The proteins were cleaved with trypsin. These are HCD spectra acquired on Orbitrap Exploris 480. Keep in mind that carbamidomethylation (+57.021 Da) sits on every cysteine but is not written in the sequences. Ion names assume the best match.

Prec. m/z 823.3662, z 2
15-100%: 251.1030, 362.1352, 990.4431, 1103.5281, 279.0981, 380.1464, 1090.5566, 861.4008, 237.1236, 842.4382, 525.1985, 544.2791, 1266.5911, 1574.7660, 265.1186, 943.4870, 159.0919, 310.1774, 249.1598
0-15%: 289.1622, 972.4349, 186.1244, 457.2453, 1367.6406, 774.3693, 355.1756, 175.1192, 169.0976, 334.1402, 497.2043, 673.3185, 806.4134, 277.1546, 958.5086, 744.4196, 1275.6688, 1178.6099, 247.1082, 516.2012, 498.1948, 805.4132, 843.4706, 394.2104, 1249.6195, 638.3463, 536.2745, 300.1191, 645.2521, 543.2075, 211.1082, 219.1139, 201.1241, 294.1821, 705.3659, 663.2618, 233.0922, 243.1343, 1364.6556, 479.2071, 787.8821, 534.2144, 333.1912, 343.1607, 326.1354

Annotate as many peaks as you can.
y_2 +YK 310.1774 | y_3 +F 457.2453 | y_4 +S 544.2791 | y_5 +E 673.3185 | y_6 +T 774.3693 | y_7 +S 861.4008 | y_8 +E 990.4431 | y_9 +I 1103.5281 | y_10 +Y 1266.5911 | y_11 +T 1367.6406 | b_2 +DY 279.0981 | b_3 +T 380.1464 | b_4 +Y 543.2075 | y_8-18 972.4349 | b_3-18 362.1352 | b_4-18 525.1985 | a_2 251.1030 | internal-YT-28 237.1236 | internal-IE 243.1343 | internal-YT-18 247.1082 | internal-YI-28 249.1598 | internal-YT 265.1186 | internal-YI 277.1546

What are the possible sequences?
  DYTYIESTESFYK [99%]

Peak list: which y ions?
y2, y3, y4, y5, y6, y7, y8, y9, y10 and y11.

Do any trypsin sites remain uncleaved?
Missed sites: 0.

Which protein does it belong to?
Multi-binding protein (BmMBP, Q0KKW8), residues 32 to 44.

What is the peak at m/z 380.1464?
m/z 380.1464 represents b_3, namely the first 3 residues (DYT), charge 1+.